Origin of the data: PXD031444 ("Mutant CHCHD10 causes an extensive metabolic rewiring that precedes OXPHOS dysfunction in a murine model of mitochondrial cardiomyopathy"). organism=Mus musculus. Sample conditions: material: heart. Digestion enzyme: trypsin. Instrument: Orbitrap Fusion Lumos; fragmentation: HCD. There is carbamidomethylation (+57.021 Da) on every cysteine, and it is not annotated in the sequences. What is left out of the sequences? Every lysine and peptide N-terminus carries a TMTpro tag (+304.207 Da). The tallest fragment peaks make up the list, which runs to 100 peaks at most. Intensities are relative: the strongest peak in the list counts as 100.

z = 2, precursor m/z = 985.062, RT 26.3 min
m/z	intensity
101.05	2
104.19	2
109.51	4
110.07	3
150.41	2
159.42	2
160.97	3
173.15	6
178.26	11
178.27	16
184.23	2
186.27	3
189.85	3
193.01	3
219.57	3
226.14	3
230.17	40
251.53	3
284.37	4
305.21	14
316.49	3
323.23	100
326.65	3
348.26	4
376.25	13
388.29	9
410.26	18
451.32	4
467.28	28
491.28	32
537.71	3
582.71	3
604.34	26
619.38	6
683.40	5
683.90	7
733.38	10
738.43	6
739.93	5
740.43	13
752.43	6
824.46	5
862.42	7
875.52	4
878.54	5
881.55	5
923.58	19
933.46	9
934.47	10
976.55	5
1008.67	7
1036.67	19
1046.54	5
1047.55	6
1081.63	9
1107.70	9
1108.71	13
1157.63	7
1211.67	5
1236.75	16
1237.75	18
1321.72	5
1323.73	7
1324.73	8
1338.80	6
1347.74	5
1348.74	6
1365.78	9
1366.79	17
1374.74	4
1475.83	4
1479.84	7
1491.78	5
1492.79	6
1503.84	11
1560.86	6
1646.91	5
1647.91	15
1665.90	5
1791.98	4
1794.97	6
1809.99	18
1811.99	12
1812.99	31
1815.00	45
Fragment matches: {"305.21": "tag ion", "604.34": "y4+", "683.40": "b6++", "683.90": "b6++ isotope", "733.38": "y5+", "862.42": "y6+", "976.55": "parent-NH3++", "1107.70": "b4+", "1236.75": "b5+", "1237.75": "b5+ isotope", "1365.78": "b6+"}
Best hit: LQEKEECLRR (90%)
Modifications: only the fixed ones | Monoisotopic mass: 1968.1072 Da | Share of listed intensity explained: 15% | Bond coverage: 3 of 9 | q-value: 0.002 | Species: Mus musculus | Residues the ladder does not order: L1-K4, C7-R10